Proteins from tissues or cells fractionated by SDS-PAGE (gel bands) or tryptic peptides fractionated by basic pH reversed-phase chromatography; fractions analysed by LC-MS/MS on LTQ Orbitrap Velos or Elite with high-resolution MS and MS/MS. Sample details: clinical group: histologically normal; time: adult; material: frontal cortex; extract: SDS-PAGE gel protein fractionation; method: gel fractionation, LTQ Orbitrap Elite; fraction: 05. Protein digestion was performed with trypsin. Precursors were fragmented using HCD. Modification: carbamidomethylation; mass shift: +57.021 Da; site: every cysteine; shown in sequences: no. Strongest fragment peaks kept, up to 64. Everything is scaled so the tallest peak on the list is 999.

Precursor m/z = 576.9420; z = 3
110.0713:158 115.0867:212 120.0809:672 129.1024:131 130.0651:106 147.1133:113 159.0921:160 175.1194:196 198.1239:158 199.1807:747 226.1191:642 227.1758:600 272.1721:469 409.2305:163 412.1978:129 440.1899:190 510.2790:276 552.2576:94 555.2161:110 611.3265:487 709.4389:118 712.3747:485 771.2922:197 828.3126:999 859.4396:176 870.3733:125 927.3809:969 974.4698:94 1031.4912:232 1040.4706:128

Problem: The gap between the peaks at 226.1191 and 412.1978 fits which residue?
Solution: The residue matching the gap of 186.0787 is tryptophan (W), residue mass 186.0793.

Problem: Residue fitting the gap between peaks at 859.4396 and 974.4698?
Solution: Between the peaks lies a gap of 115.0302, matching aspartate (D), for which the residue mass is 115.0269.

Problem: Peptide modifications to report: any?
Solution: No, there is none to report.

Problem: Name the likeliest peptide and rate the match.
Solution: PQWGTQGDFTTTHPR [0.99]

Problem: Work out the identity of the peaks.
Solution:
110.0713 imm. H
120.0809 imm. F
159.0921 imm. W
175.1194 y(1)
198.1239 a(2)
226.1191 b(2)
272.1721 y(2)
409.2305 y(3)
412.1978 b(3)
510.2790 y(4)
552.2576 b(5)-H2O
611.3265 y(5)
712.3747 y(6)
859.4396 y(7)
870.3733 b(8)
974.4698 y(8)
1031.4912 y(9)

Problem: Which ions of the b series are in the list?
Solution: b2, b3 and b8.

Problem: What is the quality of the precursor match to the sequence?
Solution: Theoretical m/z = 576.9411, thus error = +1.5 ppm.

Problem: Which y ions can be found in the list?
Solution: y1, y2, y3, y4, y5, y6, y7, y8 and y9.

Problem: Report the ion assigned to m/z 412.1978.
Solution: It is b(3) at m/z 412.1978: the first 3 residues (PQW), charge 1+.